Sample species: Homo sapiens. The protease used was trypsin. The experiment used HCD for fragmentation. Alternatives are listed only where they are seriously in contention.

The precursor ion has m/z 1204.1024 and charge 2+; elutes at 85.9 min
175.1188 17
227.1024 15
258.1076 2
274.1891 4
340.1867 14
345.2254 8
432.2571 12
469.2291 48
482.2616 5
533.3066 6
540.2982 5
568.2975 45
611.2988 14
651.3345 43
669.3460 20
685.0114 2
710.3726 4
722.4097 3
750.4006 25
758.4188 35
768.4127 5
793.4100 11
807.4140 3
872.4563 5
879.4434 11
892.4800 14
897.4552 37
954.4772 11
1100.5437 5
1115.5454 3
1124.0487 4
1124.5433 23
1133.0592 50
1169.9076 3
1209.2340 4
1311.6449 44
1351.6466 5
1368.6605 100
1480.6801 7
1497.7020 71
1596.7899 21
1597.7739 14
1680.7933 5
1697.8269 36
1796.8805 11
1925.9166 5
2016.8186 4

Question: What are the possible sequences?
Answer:
1. [Carbamyl]-VPEIEVTVEGPNNNNPQTSAVR, almost certain, 99%

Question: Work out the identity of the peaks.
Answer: 175.1188 is y1, 274.1891 is y2, 345.2254 is y3, 432.2571 is y4, 533.3066 is y5, 758.4188 is y7, 872.4563 is y8, 1100.5437 is y10, 1311.6449 is y12, 1368.6605 is y13, 1497.7020 is y14, 1596.7899 is y15, 1697.8269 is y16, 1796.8805 is y17, 1925.9166 is y18, 1133.0592 is y21^2, 482.2616 is b4, 611.2988 is b5, 710.3726 is b6, 1351.6466 is y13-NH3, 1480.6801 is y14-NH3, 1680.7933 is y16-NH3, 954.4772 is y18-H2O^2, 1124.0487 is y21-H2O^2, 1124.5433 is y21-NH3^2, 793.4100 is b7-H2O, 892.4800 is b8-H2O, 227.1024 is internal PE, 340.1867 is internal PEI, 469.2291 is internal PEIE, 568.2975 is internal PEIEV, 669.3460 is internal PEIEVT

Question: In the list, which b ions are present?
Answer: b4, b5 and b6.

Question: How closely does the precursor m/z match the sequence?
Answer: The theoretical m/z is 1204.0960, which gives an error of +5.3 ppm.

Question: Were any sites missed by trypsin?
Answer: The peptide contains none.

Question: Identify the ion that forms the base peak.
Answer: The peak at m/z 1368.6605 is the ion y13, which here means the last 13 residues (GPNNNNPQTSAVR), charge 1+.